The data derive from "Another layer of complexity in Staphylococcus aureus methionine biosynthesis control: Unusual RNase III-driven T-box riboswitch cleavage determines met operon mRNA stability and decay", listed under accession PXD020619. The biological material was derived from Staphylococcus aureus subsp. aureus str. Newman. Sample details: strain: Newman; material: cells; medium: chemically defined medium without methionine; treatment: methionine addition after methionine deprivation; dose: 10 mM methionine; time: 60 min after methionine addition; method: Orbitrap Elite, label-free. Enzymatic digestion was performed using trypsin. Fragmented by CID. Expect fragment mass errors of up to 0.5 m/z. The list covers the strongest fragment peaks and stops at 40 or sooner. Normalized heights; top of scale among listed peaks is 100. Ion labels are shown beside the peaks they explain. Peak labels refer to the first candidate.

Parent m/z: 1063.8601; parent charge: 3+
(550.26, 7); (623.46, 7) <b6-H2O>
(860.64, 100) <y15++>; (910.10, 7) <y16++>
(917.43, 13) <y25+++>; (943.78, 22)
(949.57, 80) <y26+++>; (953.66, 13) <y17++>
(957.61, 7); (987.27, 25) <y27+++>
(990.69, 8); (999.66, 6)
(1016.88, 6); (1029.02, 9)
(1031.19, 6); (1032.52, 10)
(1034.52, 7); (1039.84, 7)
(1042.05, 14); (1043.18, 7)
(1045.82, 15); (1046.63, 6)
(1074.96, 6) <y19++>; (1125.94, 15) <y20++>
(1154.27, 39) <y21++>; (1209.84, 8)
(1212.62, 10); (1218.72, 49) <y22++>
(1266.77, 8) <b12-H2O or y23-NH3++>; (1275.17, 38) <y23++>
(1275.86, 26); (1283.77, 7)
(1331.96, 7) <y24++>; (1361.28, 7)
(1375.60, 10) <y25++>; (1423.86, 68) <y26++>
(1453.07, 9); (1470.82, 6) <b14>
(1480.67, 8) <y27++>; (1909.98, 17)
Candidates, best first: {"ETLPSIIEGTNESVPQDDTQATFASNIRR": "good"}
Modified residues: none
Chemical formula: C134H217N39O51
Explained intensity: 70%
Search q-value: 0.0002